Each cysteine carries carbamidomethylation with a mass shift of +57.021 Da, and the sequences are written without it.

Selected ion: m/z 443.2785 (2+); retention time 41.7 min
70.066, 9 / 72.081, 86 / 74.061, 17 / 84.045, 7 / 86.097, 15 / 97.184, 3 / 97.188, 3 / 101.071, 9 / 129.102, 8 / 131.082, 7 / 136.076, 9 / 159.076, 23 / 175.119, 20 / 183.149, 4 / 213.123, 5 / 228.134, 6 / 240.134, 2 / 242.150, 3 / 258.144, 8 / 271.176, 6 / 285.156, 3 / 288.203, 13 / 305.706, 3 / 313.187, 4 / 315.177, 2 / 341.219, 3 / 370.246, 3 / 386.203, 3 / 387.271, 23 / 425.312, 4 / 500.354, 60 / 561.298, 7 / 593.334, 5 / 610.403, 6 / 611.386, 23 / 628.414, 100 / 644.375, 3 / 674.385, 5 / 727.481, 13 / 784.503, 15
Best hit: TGVQIVLR
Conf.: confident
Modified residues: none; Calculated monoisotopic mass: 884.5444 Da; Explained intensity: 85%; Backbone bonds with an ion: 7 of 7; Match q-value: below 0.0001; Observed mass: 884.542 Da; Order not fixed by the main ion series: none
Annotation:
70.066, 9 <unknown> / 72.081, 86 <immonium V> / 74.061, 17 <a1> / 84.045, 7 <immonium Q-NH3> / 86.097, 15 <immonium L/I> / 97.184, 3 <unknown> / 97.188, 3 <unknown> / 101.071, 9 <immonium Q> / 129.102, 8 <unknown> / 131.082, 7 <a2> / 136.076, 9 <unknown> / 159.076, 23 <b2> / 175.119, 20 <y1> / 183.149, 4 <unknown> / 213.123, 5 <unknown> / 228.134, 6 <int. VQ> / 240.134, 2 <b3-H2O> / 242.150, 3 <int. QI> / 258.144, 8 <b3> / 271.176, 6 <y2-NH3> / 285.156, 3 <int. GVQ> / 288.203, 13 <y2> / 305.706, 3 <unknown> / 313.187, 4 <unknown> / 315.177, 2 <unknown> / 341.219, 3 <int. VQI> / 370.246, 3 <y3-NH3> / 386.203, 3 <b4> / 387.271, 23 <y3> / 425.312, 4 <unknown> / 500.354, 60 <y4> / 561.298, 7 <unknown> / 593.334, 5 <unknown> / 610.403, 6 <unknown> / 611.386, 23 <y5-NH3> / 628.414, 100 <y5> / 644.375, 3 <unknown> / 674.385, 5 <unknown> / 727.481, 13 <y6> / 784.503, 15 <y7>

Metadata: The biological source of the sample is Schistosoma mansoni. Sample details: material: esophageal fragment of adult worm; time: adult, 45 days after mouse infection. The peptides come from proteins digested with trypsin. The mass spectrometer used for acquisition was Q Exactive HF.